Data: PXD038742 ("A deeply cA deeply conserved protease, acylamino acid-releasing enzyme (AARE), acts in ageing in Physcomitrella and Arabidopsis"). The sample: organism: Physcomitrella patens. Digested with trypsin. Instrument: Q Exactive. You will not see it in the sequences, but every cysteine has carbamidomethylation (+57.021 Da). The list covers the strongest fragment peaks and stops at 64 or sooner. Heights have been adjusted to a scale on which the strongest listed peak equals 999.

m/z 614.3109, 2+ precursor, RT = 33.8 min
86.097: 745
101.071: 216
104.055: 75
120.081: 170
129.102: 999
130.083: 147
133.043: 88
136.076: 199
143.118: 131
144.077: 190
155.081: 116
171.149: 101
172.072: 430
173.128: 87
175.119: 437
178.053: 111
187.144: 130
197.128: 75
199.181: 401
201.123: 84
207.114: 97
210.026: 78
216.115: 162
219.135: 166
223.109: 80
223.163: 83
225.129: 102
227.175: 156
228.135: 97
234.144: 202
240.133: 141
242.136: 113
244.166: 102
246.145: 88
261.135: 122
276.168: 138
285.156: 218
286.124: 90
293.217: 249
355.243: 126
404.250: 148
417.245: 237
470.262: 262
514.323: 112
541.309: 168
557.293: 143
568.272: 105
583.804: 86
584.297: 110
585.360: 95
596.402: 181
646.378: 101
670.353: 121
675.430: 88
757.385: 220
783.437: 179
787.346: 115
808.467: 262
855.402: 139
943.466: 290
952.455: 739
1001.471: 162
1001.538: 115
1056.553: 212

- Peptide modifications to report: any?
  No, there is none to report.

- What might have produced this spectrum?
  KFPGMVYETR [confident, 99%]

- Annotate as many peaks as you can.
  y1 (175.119); y4 (568.272); y7 (855.402); b2 (276.168); b8 (952.455); Imm-M (104.055); Imm-F (120.081); Imm-Y (136.076)
Looks chimeric with: LITLDDSPPEK/2 at m/z 614.33, with b2 (227.175); y4 (470.262); y5 (557.293); y7 (787.346); y9 (1001.471)